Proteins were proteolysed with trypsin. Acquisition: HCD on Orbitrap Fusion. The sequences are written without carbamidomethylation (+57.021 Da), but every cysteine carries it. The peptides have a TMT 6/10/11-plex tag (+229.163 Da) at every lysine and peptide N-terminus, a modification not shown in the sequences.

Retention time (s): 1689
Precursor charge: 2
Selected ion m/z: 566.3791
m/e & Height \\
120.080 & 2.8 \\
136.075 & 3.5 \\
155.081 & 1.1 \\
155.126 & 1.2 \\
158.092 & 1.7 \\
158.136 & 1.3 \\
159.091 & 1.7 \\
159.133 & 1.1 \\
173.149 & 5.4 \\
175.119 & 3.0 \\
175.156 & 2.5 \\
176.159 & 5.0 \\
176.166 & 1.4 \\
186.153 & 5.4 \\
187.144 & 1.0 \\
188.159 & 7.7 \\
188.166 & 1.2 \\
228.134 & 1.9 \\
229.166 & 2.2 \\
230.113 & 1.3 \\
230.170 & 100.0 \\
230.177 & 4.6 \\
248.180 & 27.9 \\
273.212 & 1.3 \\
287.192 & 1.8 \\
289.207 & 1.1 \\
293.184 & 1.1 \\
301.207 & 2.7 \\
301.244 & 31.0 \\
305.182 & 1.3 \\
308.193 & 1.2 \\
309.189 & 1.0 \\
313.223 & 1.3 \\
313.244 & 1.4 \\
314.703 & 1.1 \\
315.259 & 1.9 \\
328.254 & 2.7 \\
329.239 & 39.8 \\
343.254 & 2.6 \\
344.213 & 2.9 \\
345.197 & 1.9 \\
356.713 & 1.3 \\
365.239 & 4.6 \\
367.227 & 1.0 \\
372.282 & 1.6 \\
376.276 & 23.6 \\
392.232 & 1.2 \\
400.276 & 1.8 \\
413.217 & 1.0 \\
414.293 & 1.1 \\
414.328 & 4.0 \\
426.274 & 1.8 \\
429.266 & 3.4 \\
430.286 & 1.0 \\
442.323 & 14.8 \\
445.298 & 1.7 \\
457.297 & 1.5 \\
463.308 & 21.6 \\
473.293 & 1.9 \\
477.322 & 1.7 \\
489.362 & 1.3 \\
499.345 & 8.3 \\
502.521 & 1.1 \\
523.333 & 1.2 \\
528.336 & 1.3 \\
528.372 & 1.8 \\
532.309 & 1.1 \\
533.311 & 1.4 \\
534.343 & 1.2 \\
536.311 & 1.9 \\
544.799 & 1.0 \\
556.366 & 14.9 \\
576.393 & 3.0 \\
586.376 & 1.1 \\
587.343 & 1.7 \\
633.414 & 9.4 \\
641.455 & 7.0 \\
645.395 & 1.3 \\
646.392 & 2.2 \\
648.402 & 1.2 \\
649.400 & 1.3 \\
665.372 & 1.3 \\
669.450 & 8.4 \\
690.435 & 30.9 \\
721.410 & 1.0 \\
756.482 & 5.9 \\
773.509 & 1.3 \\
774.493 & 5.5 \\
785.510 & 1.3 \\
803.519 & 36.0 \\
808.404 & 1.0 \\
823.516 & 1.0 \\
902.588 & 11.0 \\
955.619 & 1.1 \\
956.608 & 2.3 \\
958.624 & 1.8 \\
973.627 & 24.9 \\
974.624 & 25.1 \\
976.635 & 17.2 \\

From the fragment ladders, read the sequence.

The precursor ion (m/z 566.3791, charge 2+) has a neutral mass of 1130.744 Da.

y-ion ladder, read starting at the C-terminus, from H2O plus a proton (19.018):
y1 376.276: +357.258 = K(+229.16)
y2 463.308: +87.032 = S
y3 576.393: +113.085 = L/I
y4 633.414: +57.021 = G
y5 690.435: +57.021 = G
y6 803.519: +113.084 = L/I
Final y -> MH+: 328.23 = V with the terminal +229.16

With a proton (1.007) as the starting point, the b ladder from the N-terminus reads:
b1 329.239: +328.232 = V with the terminal +229.16
b2 442.323: +113.084 = L/I
b3 499.345: +57.022 = G
b4 556.366: +57.021 = G
b5 669.450: +113.084 = L/I
b6 756.482: +87.032 = S
The whole peptide (MH+ - H2O) lies 357.26 above the last b ion, matching K(+229.16)

Answer: the peptide is VIGGISK, with calculated mass 1130.743 Da. These steps cannot tell L from I.

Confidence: firm
Identified fragments: 376.276 y1 +K | 463.308 y2 +S | 576.393 y3 +I | 633.414 y4 +G | 690.435 y5 +G | 803.519 y6 +I | 329.239 b1 +V | 442.323 b2 +I | 499.345 b3 +G | 556.366 b4 +G | 669.450 b5 +I | 756.482 b6 +S | 445.298 y2-H2O | 785.510 y6-H2O | 301.244 a1 | 414.328 a2 | 528.372 a4 | 641.455 a5 | 228.134 int IGG | 230.170 tag ion